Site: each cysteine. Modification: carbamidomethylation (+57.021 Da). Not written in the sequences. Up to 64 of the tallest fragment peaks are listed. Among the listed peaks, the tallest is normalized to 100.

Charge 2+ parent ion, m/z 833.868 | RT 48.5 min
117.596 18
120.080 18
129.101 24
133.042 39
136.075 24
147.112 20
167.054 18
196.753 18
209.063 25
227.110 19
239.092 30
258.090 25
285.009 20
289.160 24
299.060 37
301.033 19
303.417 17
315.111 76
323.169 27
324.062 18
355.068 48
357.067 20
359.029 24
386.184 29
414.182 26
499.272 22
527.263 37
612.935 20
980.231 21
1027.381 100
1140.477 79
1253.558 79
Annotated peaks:
133.04	imm(C(cam))
258.09	int PC
289.16	y3
315.11	b3
386.18	a4
414.18	b4
527.26	b5
1027.38	y10
1140.48	y11
1253.56	y12
Hits:
- GPCVIISSSGMCEGGR	high
Modified residues: only the fixed ones | Formula: C65H111N21O24S3 | Theoretical neutral mass: 1665.7273 Da | Bonds covered: 5 of 15 | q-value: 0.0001 | Protein: Putative RNA-metabolising metallo-beta-lactamase (NITMOv2_0242, A0A0K2G6T0) | Protein's organism: Nitrospira moscoviensis | Observed mass: 1665.721 Da | Residues the ladder does not order: G1-C3, S7-E13, G14-R16

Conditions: The biological source of the sample is Nitrospira moscoviensis. Deep discovery proteomics of the nitrite-oxidizing bacterium Nitrospira moscoviensis grown on nitrite in a membrane bioreactor, to confirm expression of a genome-scale metabolic model. A soluble/whole-cell protein digest was split into 8 high pH reversed-phase fractions, and a membrane protein fraction was digested with five protease schemes; each was injected in duplicate. Sample conditions: run type: fraction series; strain: M-1; genome: NZ_CP011801.1; material: cells; medium: NOB mineral salts medium with nitrite; setting: membrane bioreactor, steady state; extract: soluble protein fraction, high pH reversed-phase fractionated; fraction: high pH fraction 4. Enzyme: trypsin. Data were collected on Q Exactive.